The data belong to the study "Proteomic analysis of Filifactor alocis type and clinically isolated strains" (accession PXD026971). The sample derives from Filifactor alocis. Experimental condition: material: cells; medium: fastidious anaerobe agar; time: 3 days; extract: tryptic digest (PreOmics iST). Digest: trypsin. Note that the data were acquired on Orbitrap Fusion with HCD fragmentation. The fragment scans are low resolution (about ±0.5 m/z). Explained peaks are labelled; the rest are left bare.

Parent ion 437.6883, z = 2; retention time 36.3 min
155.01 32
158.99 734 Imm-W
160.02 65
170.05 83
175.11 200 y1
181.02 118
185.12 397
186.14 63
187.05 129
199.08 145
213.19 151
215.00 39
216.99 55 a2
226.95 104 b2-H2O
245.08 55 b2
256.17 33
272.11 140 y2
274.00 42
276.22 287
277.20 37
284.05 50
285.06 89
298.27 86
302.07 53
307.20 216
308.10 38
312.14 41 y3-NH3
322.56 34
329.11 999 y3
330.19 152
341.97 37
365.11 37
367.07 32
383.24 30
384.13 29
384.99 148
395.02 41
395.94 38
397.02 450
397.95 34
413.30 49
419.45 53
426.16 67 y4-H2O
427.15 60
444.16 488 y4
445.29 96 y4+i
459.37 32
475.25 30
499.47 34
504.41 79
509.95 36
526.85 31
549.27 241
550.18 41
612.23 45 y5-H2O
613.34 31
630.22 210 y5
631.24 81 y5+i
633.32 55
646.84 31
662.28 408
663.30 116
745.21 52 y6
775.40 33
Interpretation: EDWDGPR
Reliability: firm
Could also be: -
PTMs: none
Molecular formula: C37H51N11O14
Intensity explained: 42%
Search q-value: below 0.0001
Protein match: 2-hydroxyglutaryl-CoA dehydratase D-component (hgdB, D6GTN6)
Location: 228-234
Protein's organism: Filifactor alocis
Neutral mass: 873.362 Da
Order taken from the database: none